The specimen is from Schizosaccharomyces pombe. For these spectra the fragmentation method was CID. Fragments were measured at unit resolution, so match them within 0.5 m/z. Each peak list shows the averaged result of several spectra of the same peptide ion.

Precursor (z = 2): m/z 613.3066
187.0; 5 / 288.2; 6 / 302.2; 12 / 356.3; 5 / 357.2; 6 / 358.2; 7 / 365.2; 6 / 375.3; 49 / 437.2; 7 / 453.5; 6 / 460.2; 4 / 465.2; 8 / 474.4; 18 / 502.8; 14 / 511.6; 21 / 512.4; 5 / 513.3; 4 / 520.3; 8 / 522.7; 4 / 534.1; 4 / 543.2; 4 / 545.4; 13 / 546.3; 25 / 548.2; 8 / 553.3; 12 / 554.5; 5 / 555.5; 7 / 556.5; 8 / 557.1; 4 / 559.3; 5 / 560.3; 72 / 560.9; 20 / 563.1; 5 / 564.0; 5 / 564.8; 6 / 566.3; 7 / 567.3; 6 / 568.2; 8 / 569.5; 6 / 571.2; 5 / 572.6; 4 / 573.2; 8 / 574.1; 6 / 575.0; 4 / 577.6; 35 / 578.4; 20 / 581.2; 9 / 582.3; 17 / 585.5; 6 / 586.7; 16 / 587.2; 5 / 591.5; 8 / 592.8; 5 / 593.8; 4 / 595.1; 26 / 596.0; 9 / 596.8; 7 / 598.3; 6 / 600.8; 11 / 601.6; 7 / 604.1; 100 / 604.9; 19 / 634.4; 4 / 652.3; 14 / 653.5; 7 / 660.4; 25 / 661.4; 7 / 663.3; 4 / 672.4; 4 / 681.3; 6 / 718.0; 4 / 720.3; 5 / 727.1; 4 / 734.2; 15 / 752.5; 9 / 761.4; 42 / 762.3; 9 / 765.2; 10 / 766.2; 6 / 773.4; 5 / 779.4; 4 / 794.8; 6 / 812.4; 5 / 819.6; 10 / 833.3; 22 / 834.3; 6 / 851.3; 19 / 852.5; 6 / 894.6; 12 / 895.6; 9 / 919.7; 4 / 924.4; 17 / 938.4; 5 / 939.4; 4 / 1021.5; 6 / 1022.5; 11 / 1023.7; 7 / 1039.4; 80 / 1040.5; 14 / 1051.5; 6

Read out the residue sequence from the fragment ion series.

Precursor neutral mass is 1224.599 Da (m/z 613.3066, charge state 2+).

The y-ion series, read from the C-terminus, with a start of 19.018 (water plus a proton):
y2 288.2: +269.2 = perhaps L/I + R (order unknown)
y3 375.3: +87.1 = S
y4 474.4: +99.1 = V
y5 545.4: +71.0 = A
y6 660.4: +115.0 = D
y7 761.4: +101.0 = T
y8 924.4: +163.0 = Y
y9 1039.4: +115.0 = D
The gap from the last y ion to the whole peptide (MH+) is 186.2, which corresponds to perhaps W, or A + D, or E + G, or S + V (order unknown)

With a proton (1.007) as the starting point, the b ladder from the N-terminus reads:
b 187.0: +186.0 = perhaps W, or A + D, or E + G, or S + V (order unknown)
b 302.2: +115.2 = D
b 465.2: +163.0 = Y
b 566.3: +101.1 = T
b 681.3: +115.0 = D
b 752.5: +71.2 = A
b 851.3: +98.8 = V
b 938.4: +87.1 = S
b 1051.5: +113.1 = L/I
Remainder from the last b ion to MH+ minus water: 156.1 = R

Putting the steps together: <186.0>DYTDAVSLR. This is not a full sequence. L stands for leucine or isoleucine, which have the same mass.

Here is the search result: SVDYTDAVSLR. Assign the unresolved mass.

SV accounts for the 186.0 gap (calc. 186.100).
Total: 1224.599 Da calculated, 1224.599 Da from the precursor.

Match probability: 0.99
Peak assignments: b2 187.0 | y2 288.2 | b3 302.2 | y3-H2O 357.2 | y3-NH3 358.2 | y3 375.3 | a4 437.2 | b4 465.2 | y4 474.4 | y5 545.4 | b5-H2O 548.2 | b5 566.3 | p-H2O++ 604.1 | y6 660.4 | y6 iso1 661.4 | b6-H2O 663.3 | b6 681.3 | b7-H2O 734.2 | b7 752.5 | y7 761.4 | y7 iso1 762.3 | b8-H2O 833.3 | b8-H2O iso1 834.3 | b8 851.3 | y8 924.4 | b9 938.4 | b9 iso1 939.4 | y9-H2O 1021.5 | y9-NH3 1022.5 | y9 1039.4 | y9 iso1 1040.5 | b10 1051.5